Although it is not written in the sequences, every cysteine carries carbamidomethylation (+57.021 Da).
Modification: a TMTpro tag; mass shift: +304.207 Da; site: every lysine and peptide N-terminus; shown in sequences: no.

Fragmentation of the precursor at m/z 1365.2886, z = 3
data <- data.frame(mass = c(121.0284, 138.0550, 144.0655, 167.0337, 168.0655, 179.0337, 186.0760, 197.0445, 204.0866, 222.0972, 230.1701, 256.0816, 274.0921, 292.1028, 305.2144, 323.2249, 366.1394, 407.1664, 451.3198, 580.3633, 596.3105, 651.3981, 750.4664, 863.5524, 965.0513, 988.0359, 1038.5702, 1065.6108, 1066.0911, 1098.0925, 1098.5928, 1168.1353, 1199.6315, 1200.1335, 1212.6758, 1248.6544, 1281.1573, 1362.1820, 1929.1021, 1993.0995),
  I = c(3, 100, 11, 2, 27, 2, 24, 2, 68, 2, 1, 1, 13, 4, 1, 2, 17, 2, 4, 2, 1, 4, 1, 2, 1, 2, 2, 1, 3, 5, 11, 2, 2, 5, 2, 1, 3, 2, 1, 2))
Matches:
1. NM(ox)TLFSDLVAEK with an N-glycan of about 2102 Da, composition not settled, 90%
Precursor neutral mass: 4092.844 Da
Labelled peaks: 138.0550 -> HexNAc fragment, 144.0655 -> HexNAc fragment, 168.0655 -> HexNAc-2H2O, 186.0760 -> HexNAc-H2O, 204.0866 -> HexNAc, 305.2144 -> tag ion, 366.1394 -> HexHexNAc, 451.3198 -> y(1), 580.3633 -> y(2), 651.3981 -> y(3), 750.4664 -> y(4), 863.5524 -> y(5), 1065.6108 -> y(7), 1098.0925 -> Y1^2, 1098.5928 -> Y1^2 iso1, 1199.6315 -> Y2^2, 1200.1335 -> Y2^2 iso1, 1212.6758 -> y(8)

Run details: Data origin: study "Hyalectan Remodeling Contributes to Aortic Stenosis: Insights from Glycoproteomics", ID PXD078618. Sample from Homo sapiens. Protein cleavage by trypsin. Run on Orbitrap Ascend, fragmented with HCD.